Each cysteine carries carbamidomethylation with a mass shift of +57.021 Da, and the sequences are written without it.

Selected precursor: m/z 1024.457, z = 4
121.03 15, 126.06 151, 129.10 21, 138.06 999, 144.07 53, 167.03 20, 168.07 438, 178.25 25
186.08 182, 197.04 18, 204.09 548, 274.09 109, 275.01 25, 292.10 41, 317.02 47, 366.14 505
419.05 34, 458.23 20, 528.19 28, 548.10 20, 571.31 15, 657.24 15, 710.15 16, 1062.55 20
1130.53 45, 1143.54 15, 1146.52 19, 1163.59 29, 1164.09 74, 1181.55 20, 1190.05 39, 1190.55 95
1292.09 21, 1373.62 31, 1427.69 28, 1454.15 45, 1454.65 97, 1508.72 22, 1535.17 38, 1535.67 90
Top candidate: none found
Observed mass: 4093.799 Da

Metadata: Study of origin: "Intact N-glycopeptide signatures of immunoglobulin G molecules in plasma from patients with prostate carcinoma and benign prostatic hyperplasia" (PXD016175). The sample originates from Homo sapiens. Sample conditions: material: blood plasma, purified IgG; clinical group: benign prostatic hyperplasia; extract: HILIC N-glycopeptide enrichment. Enzyme used for proteolysis: trypsin. Fragmentation by HCD; spectra measured on Orbitrap Fusion Lumos.